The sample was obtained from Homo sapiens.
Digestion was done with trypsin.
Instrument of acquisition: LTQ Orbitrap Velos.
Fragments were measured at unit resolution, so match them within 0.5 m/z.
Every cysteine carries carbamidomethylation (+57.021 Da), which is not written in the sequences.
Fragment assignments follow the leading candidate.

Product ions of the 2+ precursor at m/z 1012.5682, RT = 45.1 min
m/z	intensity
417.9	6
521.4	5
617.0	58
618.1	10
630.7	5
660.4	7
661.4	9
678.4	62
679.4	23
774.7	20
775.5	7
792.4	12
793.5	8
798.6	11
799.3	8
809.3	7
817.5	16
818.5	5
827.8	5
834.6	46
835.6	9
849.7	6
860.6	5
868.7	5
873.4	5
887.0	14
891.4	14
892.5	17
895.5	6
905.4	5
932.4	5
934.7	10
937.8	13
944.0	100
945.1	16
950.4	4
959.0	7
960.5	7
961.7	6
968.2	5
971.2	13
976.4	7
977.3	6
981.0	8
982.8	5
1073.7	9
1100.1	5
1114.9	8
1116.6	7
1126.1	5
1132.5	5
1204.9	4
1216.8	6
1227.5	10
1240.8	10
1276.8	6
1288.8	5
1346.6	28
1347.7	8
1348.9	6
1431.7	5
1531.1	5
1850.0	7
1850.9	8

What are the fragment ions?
[(678.4, "y6"), (834.6, "y7 +R"), (617.0, "y11 2+"), (1347.7, "y12 +D"), (774.7, "y14 2+ +VT"), (895.5, "y16 2+ +LE"), (792.4, "b7"), (891.4, "b8 +V"), (1346.6, "b12"), (1850.0, "b17"), (660.4, "y6-H2O"), (661.4, "y6-NH3"), (817.5, "y7-NH3"), (932.4, "y8-NH3"), (1116.6, "y10-NH3"), (1431.7, "y13-NH3"), (873.4, "b8-H2O"), (679.4, "y6 isotope"), (793.5, "b7 isotope"), (818.5, "y7-NH3 isotope"), (835.6, "y7 isotope"), (1850.9, "b17 isotope")]

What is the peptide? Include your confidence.
AYLEVTDVIADRPPPVIR [almost certain]

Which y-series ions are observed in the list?
y6, y7, y11, y12, y14 and y16.

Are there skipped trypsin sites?
None present.